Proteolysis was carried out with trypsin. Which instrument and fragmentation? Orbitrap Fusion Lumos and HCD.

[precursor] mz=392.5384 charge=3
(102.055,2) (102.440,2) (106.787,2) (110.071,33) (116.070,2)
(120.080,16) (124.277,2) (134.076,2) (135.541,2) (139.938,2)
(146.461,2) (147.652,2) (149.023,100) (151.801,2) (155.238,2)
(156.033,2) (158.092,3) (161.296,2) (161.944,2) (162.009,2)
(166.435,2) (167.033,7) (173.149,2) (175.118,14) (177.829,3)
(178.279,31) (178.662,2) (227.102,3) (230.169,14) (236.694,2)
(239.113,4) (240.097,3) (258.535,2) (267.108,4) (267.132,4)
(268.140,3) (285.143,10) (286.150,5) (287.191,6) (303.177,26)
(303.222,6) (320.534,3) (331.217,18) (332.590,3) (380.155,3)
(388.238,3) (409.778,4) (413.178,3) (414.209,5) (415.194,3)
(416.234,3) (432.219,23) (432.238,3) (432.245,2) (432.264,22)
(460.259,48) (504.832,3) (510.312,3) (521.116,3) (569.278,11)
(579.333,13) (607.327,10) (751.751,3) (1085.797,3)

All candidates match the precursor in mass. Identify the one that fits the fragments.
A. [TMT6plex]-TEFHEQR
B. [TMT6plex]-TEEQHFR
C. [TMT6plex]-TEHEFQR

Selected: A, [TMT6plex]-TEFHEQR.

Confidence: 0.99
Peak assignments: 102.06 (immonium E), 110.07 (immonium H), 120.08 (immonium F), 158.09 (y1-NH3), 175.12 (y1), 230.17 (tag ion), 239.11 (internal HE-CO), 267.11 (internal HE), 285.14 (y4(2+)), 286.15 (y2-NH3), 303.18 (y2), 303.22 (a1), 331.22 (b1), 414.21 (y3-H2O), 415.19 (y3-NH3), 432.22 (y3), 432.26 (a2), 460.26 (b2), 569.28 (y4), 579.33 (a3), 607.33 (b3)